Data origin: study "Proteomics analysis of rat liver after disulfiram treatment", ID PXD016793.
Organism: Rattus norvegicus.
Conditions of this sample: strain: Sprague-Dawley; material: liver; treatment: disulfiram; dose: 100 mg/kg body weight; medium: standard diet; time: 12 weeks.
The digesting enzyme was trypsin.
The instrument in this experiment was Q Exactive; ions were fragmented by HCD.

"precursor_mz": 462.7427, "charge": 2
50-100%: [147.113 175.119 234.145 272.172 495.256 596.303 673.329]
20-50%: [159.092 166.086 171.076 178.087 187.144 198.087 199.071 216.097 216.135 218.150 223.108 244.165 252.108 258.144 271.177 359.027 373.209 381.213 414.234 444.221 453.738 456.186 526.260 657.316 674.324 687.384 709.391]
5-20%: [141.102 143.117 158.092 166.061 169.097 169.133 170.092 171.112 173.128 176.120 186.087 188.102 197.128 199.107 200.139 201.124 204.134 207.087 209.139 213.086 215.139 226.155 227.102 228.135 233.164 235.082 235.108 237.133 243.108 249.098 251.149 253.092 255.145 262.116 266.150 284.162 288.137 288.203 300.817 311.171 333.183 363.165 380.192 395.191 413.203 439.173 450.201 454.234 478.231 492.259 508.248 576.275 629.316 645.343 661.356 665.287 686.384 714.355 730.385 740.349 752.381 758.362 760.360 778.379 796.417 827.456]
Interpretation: QSLTNFSK
Posterior probability: 99%
Modified residues: none
Molecular formula: C40H65N11O14
Error: -0.4 ppm
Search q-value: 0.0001
Source protein: Cytochrome P450 2C13, male-specific (Cyp2c13, P20814)
Observed mass: 923.471 Da
Order taken from the database: none
Assigned peaks:
- y1, 147.113
- y2, 234.145
- y3, 381.213
- y4, 495.256
- y5, 596.303
- y6, 709.391
- y7, 796.417
- b2, 216.097
- b7, 778.379
- y2-H2O, 216.135
- y4-NH3, 478.231
- b2-H2O, 198.087
- b2-NH3, 199.071
- b3-H2O, 311.171
- b4-NH3, 413.203
- b5-H2O, 526.260
- b6-H2O, 673.329
- b7-H2O, 760.360
- a2, 188.102
- precursor-H2O²⁺, 453.738
- precursor-NH3²⁺, 454.234
- int TNF, 363.165
- int TNFS, 450.201